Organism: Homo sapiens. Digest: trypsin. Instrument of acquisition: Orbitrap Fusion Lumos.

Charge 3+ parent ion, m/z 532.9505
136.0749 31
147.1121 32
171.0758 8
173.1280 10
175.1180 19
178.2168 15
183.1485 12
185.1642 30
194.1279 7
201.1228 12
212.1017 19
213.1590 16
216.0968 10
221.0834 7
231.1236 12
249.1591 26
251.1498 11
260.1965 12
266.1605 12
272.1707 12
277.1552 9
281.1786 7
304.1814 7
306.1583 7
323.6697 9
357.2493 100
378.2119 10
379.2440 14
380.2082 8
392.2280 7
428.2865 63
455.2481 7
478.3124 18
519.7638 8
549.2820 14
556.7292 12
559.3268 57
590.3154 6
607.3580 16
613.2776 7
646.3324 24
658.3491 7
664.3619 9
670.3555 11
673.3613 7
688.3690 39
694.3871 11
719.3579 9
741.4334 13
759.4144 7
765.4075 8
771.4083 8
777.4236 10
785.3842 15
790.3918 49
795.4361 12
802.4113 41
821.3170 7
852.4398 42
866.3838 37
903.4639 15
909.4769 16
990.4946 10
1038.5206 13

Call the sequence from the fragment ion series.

In neutral form, the 3+ precursor at m/z 532.9505 has a mass of 1595.830 Da.

y series, C-terminal residue first, counted from water plus a proton (19.018):
y1 147.1121: +128.0943 = K
y2 260.1965: +113.0844 = L/I
y3 357.2493: +97.0528 = P
y4 428.2865: +71.0372 = A
y5 559.3268: +131.0403 = M
y6 688.3690: +129.0422 = E
y7 802.4113: +114.0423 = N
y8 903.4639: +101.0526 = T
y9 990.4946: +87.0307 = S
MH+ - last y ion: 606.34 = an unassigned stretch

b ladder, starting at 1.007 for a proton, read from the N-terminus:
b2 266.1605: +265.1532 = tentatively H + K, order unknown
b3 379.2440: +113.0835 = L/I
b4 478.3124: +99.0684 = V
b5 607.3580: +129.0456 = E
b6 694.3871: +87.0291 = S
b7 795.4361: +101.0490 = T
b8 909.4769: +114.0408 = N
b9 1038.5206: +129.0437 = E

Together the steps give <gap 265.1532>LVESTNEMAPLK, with each open stretch written as its mass. L stands for leucine or isoleucine, which have the same mass.

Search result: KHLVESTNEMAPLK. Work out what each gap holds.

The gap of 265.1532 is KH, calculated 265.154.
Calculated mass 1595.834 Da; observed 1595.830 Da.

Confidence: almost certain
Labelled peaks: 147.1121: y1, 260.1965: y2, 357.2493: y3, 428.2865: y4, 559.3268: y5, 688.3690: y6, 802.4113: y7, 903.4639: y8, 990.4946: y9, 266.1605: b2, 379.2440: b3, 478.3124: b4, 607.3580: b5, 304.1814: b5 2+, 694.3871: b6, 795.4361: b7, 909.4769: b8, 1038.5206: b9, 519.7638: b9 2+, 670.3555: y6-H2O, 785.3842: y7-NH3, 777.4236: b7-H2O, 185.1642: internal LV-CO, 213.1590: internal LV, 216.0968: internal TN, 251.1498: internal HL